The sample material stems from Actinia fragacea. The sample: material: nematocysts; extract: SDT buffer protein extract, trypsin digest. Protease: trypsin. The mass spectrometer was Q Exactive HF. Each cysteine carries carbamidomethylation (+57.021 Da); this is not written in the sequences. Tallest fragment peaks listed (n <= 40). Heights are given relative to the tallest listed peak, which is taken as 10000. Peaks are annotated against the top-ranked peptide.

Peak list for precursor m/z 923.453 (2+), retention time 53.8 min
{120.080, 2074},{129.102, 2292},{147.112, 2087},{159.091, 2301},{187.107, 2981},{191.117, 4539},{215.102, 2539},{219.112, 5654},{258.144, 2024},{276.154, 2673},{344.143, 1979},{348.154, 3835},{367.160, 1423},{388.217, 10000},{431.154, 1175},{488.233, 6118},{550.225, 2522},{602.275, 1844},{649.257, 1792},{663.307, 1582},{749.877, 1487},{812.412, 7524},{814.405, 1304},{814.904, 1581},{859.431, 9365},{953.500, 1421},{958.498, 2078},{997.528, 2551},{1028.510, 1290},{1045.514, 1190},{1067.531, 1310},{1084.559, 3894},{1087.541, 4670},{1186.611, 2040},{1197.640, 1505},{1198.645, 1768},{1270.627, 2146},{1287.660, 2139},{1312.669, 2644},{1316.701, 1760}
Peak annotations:
| m/z | ion |
|---|---|
| 120.080 | imm F |
| 129.102 | y1-18 |
| 147.112 | y1 |
| 159.091 | imm W |
| 191.117 | a2 |
| 219.112 | b2 |
| 258.144 | y2-18 |
| 276.154 | y2 |
| 348.154 | b3 |
| 431.154 | internal EWD |
| 488.233 | y4 |
| 602.275 | y5 |
| 649.257 | b5 |
| 749.877 | y13^2 |
| 812.412 | y7 |
| 814.405 | y14^2 |
| 814.904 | y14^2 iso1 |
| 997.528 | y9 |
| 1067.531 | y10-17 |
| 1084.559 | y10 |
| 1197.640 | y11 |
| 1198.645 | y11 iso1 |
| 1312.669 | y12 |
Putative peptide: AFEWDLSGKPLNPDEK [99%]
Modifications: none | Chemical formula: C84H124N20O27 | Theoretical neutral mass: 1844.8945 Da | From protein: Myoferlin-like isoform X1 (LOC116291256, A0A6P8HCV5) | Position in protein: 50-65 | Precursor neutral mass: 1844.891 Da | Order not fixed by the main ion series: A1-F2, G8-K9, P10-L11, P13-D14
Looks chimeric with: DVESQTVEVPVICGGEK, 2+, precursor 923.44. Ions: b2 215.102, b3 344.143, y5 550.225, y6 663.307, y8 859.431, y9 958.498, y10 1087.541, y11 1186.611, y12 1287.660